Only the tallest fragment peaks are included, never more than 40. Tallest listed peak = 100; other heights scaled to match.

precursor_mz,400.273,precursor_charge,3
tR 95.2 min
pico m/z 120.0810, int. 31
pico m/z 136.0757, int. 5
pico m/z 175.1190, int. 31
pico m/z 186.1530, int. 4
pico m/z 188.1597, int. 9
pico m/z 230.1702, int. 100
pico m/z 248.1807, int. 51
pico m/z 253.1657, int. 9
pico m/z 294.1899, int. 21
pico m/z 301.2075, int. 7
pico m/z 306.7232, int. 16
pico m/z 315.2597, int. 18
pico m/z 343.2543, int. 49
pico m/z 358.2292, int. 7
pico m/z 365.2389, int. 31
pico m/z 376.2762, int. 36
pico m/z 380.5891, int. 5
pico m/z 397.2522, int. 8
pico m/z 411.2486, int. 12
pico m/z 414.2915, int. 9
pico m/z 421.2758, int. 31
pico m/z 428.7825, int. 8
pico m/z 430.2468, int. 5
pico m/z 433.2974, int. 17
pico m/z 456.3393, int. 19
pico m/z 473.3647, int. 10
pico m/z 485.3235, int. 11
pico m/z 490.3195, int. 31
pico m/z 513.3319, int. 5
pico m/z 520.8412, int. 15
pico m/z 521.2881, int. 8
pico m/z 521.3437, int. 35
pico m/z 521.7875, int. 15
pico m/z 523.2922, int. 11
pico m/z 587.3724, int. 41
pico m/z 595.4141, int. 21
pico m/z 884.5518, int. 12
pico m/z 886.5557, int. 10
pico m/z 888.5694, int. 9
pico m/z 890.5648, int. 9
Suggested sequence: [TMT6plex]-LLRPGGK[TMT6plex] [near certain]
Theoretical neutral mass: 1197.7963 Da; Explained intensity: 48%; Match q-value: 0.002
Peak identities:
m/z 230.1702: intact tag
m/z 294.1899: y4++
m/z 306.7232: b3++
m/z 315.2597: a1
m/z 343.2543: b1
m/z 376.2762: y1
m/z 428.7825: y6++
m/z 433.2974: y2
m/z 456.3393: b2
m/z 490.3195: y3
m/z 587.3724: y4
m/z 595.4141: b3-NH3

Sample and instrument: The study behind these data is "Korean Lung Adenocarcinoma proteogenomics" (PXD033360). Organism(s): Homo sapiens. Sample details: material: lung tissue; clinical group: never-smoker lung adenocarcinoma without EGFR or ALK alteration; extract: tryptic peptides, high-pH reversed-phase fraction, global proteome; fraction: 4. The protein sample was treated with trypsin for digestion. Instrument = Q Exactive; fragmentation = HCD.